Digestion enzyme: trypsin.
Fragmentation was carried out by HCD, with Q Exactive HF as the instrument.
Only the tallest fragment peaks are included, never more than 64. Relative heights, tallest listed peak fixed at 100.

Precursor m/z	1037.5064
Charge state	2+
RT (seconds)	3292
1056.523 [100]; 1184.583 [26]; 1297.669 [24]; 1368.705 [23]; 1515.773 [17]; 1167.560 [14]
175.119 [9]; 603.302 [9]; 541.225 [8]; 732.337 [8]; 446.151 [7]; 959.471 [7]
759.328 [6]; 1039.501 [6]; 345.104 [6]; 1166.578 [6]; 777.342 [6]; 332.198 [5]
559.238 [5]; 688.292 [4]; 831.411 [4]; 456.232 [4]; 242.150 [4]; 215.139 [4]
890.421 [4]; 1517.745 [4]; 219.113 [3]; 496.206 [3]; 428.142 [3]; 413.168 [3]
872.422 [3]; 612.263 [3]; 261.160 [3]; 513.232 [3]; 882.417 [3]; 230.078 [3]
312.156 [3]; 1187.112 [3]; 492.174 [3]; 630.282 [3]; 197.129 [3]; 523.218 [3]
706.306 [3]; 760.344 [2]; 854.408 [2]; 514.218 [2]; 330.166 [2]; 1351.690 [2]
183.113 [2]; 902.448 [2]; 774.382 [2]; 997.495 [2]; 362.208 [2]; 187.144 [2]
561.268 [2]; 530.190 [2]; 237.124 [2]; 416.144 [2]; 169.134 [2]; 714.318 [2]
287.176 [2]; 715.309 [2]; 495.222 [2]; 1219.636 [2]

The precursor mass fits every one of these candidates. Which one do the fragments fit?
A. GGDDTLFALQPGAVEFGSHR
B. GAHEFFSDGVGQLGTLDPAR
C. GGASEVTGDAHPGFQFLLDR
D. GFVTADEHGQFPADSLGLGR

A, i.e. GGDDTLFALQPGAVEFGSHR.

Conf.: very high
Matched peaks:
y1: 175.119
y4: 456.232
y5: 603.302
y6: 732.337
y7: 831.411
y8: 902.448
y9: 959.471
y10: 1056.523
y11: 1184.583
y12: 1297.669
y13: 1368.705
y14: 1515.773
b3: 230.078
b4: 345.104
b5: 446.151
b6: 559.238
b7: 706.306
b8: 777.342
b9: 890.421
y10-NH3: 1039.501
y11-H2O: 1166.578
y11-NH3: 1167.560
b5-H2O: 428.142
b6-H2O: 541.225
b7-H2O: 688.292
b8-H2O: 759.328
b9-H2O: 872.422
TL-CO internal: 187.144
TL-H2O internal: 197.129
TL internal: 215.139
FA internal: 219.113
LQ internal: 242.150
LF internal: 261.160
DTL-H2O internal: 312.156
DTL internal: 330.166
LFA internal: 332.198
TLF internal: 362.208